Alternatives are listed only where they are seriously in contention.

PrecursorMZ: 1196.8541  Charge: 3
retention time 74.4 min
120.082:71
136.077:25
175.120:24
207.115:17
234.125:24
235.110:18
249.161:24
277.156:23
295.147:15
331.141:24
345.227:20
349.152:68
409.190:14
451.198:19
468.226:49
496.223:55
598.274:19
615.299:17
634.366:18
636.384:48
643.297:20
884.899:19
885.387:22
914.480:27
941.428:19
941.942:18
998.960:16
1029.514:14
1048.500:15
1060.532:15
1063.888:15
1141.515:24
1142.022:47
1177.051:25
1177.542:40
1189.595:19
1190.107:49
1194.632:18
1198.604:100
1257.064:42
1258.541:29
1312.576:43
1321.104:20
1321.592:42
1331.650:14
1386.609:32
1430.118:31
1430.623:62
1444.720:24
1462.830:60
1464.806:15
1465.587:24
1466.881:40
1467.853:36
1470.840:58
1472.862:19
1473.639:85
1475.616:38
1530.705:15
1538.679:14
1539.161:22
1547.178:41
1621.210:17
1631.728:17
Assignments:
120.08 imm(F)
136.08 imm(Y)
175.12 y1
207.12 a2
235.11 b2
295.15 FF internal
331.14 b3-H2O
345.23 y3
349.15 b3
409.19 NFF internal
468.23 a4
496.22 b4
615.30 a5
636.38 y5
643.30 b5
884.90 y14 2+
914.48 y7
941.43 y15 2+
998.96 y16 2+
1029.51 y8
1048.50 y17 2+
1141.52 y19 2+
1142.02 y19 2+ isotope
1177.05 y20 2+
1257.06 y21 2+
1312.58 y22-NH3 2+
1321.10 y22 2+
1386.61 y23 2+
1430.12 y24 2+
1430.62 y24 2+ isotope
1473.64 y25 2+
1530.71 y12
1538.68 y26-NH3 2+
1547.18 y26 2+
1631.73 y13
Top hit: FSNFFSSMQC[+57.0215]AGEVDLHTENEEDYDKYGIR
Confidence in the match: 0.99
Other possibilities: n/a
Mods: carbamidomethylation on C10
Molecular formula: C155H222N40O55S2
Monoisotopic mass: 3587.5246 Da
Precursor error: +4.4 ppm
Source protein: Structural maintenance of chromosomes protein 5 (SMC5, Q8IY18)
Position in protein: 943-972
Taxon: Homo sapiens

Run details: The origin of the sample is Homo sapiens. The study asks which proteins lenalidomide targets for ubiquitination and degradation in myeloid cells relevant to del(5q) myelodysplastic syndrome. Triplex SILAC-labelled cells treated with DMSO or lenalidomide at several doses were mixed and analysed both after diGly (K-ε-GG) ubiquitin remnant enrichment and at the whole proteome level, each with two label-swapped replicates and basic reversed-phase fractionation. Experimental condition: extract: whole proteome; method: triplex SILAC (light/medium/heavy), basic reversed-phase fractionation, Q Exactive; silac mix: light DMSO, medium lenalidomide 1 uM, heavy lenalidomide 10 uM; fraction: 13. The peptides come from proteins digested with trypsin. Fragmentation by HCD.